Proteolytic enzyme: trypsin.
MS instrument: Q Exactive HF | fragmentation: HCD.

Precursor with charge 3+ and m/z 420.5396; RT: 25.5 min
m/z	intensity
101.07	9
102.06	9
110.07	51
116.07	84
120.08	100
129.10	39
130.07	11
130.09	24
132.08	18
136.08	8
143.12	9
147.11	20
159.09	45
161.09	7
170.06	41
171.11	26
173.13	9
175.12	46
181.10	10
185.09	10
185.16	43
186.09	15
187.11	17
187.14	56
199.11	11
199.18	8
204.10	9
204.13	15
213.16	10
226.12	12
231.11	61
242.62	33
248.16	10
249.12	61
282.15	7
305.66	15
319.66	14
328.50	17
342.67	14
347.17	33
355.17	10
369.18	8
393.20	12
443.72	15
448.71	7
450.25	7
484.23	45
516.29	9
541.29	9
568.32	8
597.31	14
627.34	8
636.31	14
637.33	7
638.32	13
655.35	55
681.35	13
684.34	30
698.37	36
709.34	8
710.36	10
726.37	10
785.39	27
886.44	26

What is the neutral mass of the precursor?
Multiplying (m/z − 1.00728) by 3 gives a neutral mass of 1258.597 Da.

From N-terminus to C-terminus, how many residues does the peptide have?
Number of residues: 11.

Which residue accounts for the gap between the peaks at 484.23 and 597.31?
The peaks are 113.08 apart, matching leucine or isoleucine (L/I) with residue mass 113.08.

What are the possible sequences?
EFPTTSIHGDR (0.99)

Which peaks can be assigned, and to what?
102.06  a1
110.07  immonium H
120.08  immonium F
175.12  y1
242.62  y4²⁺
249.12  a2
328.50  y9³⁺
342.67  y6²⁺
347.17  y3
393.20  y7²⁺
443.72  y8²⁺
484.23  y4
597.31  y5
637.33  internal PTTSIH
684.34  y6
785.39  y7
886.44  y8